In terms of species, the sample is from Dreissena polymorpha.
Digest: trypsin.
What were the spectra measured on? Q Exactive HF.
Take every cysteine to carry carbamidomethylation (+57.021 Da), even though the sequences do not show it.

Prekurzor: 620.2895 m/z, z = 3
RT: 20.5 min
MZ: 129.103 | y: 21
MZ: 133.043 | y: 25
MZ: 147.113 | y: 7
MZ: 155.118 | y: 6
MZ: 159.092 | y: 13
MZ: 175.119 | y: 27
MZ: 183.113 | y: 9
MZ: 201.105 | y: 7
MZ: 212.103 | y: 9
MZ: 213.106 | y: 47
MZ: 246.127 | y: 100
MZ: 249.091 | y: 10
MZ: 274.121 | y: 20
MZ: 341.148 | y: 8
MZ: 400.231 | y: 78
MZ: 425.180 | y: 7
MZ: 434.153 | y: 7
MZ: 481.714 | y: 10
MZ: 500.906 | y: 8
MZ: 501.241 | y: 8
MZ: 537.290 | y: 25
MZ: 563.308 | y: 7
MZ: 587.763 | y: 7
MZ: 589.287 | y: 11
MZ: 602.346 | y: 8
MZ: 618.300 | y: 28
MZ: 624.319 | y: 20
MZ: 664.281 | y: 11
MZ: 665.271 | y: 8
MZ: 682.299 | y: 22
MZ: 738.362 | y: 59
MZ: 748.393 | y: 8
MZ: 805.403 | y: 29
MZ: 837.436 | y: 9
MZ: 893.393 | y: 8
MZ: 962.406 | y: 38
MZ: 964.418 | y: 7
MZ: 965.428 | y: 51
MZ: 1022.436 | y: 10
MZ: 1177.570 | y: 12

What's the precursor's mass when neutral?
M = (m/z − 1.00728) × 3 = 1857.847 Da.

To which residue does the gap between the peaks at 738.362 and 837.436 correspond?
The interval measures 99.074 and matches valine (V), residue mass 99.068.

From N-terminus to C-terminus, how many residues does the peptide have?
16 residues long.

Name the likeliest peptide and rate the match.
WATHGEPNEVNSHPQR
Certainty: 99%
Other candidates: none found

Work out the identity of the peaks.
159.09 (imm(W)); 175.12 (y1+); 341.15 (internal EPN); 400.23 (y3+); 425.18 (internal THGE); 500.91 (y13+++); 501.24 (y13+++ M+1); 537.29 (y4+); 589.29 (y10++); 624.32 (y5+); 664.28 (b6-H2O+); 682.30 (b6+); 738.36 (y6+); 837.44 (y7+); 893.39 (b8+); 1022.44 (b9+); 1177.57 (y10+)